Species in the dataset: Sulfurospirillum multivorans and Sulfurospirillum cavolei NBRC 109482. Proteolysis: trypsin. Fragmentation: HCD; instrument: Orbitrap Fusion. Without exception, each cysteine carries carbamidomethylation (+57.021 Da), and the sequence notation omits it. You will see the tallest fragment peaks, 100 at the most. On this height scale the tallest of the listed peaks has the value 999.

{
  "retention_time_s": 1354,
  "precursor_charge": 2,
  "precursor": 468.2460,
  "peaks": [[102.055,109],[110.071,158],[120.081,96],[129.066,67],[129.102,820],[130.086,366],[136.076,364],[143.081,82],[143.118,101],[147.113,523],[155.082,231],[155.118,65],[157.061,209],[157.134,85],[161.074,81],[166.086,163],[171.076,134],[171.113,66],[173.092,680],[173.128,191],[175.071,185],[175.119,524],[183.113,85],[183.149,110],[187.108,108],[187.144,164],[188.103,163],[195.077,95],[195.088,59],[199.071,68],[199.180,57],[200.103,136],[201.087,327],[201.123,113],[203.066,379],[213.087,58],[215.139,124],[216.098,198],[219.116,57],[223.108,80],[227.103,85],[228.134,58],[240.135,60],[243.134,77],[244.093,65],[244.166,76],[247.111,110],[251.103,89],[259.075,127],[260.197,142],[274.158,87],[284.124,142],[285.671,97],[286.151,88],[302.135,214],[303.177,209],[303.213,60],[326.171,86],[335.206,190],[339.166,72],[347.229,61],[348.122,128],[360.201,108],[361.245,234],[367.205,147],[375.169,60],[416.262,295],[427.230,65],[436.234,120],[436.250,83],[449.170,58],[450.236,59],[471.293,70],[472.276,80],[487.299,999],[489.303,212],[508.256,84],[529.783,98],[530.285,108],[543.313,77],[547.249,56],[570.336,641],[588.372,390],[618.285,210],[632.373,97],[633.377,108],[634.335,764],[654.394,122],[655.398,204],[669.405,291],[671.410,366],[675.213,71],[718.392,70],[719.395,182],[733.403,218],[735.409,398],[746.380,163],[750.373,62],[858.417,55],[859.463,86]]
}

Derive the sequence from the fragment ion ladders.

The precursor ion (m/z 468.2460, charge 2+) has a neutral mass of 934.477 Da.

Start at 19.018 (water plus a proton) and follow the y series from the C-terminus:
y1 147.113: +128.095 = K
y2 260.197: +113.084 = L/I
y3 361.245: +101.048 = T
y4 489.303: +128.058 = Q
y5 588.372: +99.069 = V
y6 735.409: +147.037 = M(+15.99)
Final y -> MH+: 200.08 = a gap, perhaps A + E

From the N-terminus, the b series, with one proton (1.007) as its origin:
b2 201.087: +200.080 = a gap, perhaps A + E
b3 348.122: +147.035 = M(+15.99)

Result: <gap 200.080>M(ox)VQTLK, incomplete where a mass is shown. Each L may be isoleucine.

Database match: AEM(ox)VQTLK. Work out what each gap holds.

Gap 200.080 -> AE (200.080)
Total: 934.479 Da calculated, 934.477 Da from the precursor.

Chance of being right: 99%
Annotation: {"147.11": "y1", "260.20": "y2", "361.25": "y3", "489.30": "y4", "588.37": "y5", "735.41": "y6", "201.09": "b2", "348.12": "b3", "129.10": "y1-H2O", "130.09": "y1-NH3", "471.29": "y4-H2O", "472.28": "y4-NH3", "671.41": "y6-CH4SO", "284.12": "b3-CH4SO", "173.09": "a2", "436.25": "p-CH4SO++", "375.17": "M(ox)VQ internal", "102.06": "imm. E"}
Another precursor seems to contribute: NEVAQLKAENER, 3+, precursor 467.58. Ions: y1 175.12, b2 244.09, y4 547.25, y5 618.29, y6 746.38, y7 859.46